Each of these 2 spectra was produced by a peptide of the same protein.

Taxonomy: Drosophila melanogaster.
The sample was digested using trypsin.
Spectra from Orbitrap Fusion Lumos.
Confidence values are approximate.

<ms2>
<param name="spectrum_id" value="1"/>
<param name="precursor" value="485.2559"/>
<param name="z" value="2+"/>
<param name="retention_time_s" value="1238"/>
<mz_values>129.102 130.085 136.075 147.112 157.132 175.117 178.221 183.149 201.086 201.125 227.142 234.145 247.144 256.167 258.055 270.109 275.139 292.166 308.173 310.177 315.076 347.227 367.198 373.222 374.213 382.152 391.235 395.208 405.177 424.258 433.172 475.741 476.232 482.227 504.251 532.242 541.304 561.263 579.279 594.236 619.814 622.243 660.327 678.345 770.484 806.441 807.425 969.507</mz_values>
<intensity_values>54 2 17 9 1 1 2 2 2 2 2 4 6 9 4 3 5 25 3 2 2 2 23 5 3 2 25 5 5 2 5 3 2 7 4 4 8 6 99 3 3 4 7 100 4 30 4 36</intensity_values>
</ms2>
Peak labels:
* 147.112 = y1+ +K
* 310.177 = y2+ +Y
* 367.198 = y3+ +G
* 482.227 = y4+ +D
* 579.279 = y5+ +P
* 678.345 = y6+ +V
* 806.441 = y7+ +K
* 292.166 = b2+ +YK
* 391.235 = b3+ +V
* 129.102 = y1-H2O+
* 130.085 = y1-NH3+
* 561.263 = y5-H2O+
* 395.208 = y7-NH3++
* 275.139 = b2-NH3+
* 373.222 = b3-H2O+
* 969.507 = precursor+
* 270.109 = internal PDG
* 433.172 = internal PDGY
* 136.075 = Imm-Y
ID: YKVPDGYK - confident, 99%

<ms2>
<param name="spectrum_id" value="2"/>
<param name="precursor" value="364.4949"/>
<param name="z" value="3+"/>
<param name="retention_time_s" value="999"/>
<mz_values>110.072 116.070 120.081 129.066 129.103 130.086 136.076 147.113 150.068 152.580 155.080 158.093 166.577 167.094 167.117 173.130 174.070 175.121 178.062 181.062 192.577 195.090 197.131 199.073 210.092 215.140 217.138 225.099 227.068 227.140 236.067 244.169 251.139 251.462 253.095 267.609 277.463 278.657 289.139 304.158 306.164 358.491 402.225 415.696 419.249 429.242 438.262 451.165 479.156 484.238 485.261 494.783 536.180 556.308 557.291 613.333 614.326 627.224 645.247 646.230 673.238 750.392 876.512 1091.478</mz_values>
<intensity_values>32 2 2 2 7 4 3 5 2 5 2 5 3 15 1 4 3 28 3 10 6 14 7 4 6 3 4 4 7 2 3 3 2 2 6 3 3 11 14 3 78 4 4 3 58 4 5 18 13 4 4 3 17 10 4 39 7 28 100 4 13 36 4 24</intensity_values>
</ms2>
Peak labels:
* 175.121 = y1+ +R
* 306.164 = y2+ +M
* 419.249 = y3+ +I
* 556.308 = y4+ +H
* 278.657 = y4++
* 613.333 = y5+ +G
* 750.392 = y6+ +H
* 227.068 = b2+ +[Gln->pyro-Glu]-QD
* 479.156 = b4+ +DH
* 536.180 = b5+ +G
* 673.238 = b6+ +H
* 158.093 = y1-NH3+
* 289.139 = y2-NH3+
* 402.225 = y3-NH3+
* 199.073 = a2+
* 645.247 = a6+
* 358.491 = precursor-H2O+++
* 1091.478 = precursor+
* 167.094 = internal HG-CO
* 195.090 = internal HG
* 225.099 = internal DH-CO
* 253.095 = internal DH
* 110.072 = Imm-H
ID: [Gln->pyro-Glu]-QDDHGHIMR - confident, 99%

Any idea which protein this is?
Heat shock protein 26 (Hsp26, P02517).

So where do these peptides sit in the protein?
QDDHGHIMR (122-130), YKVPDGYK (136-143).

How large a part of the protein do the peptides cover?
8%, that is 17 of 208 residues.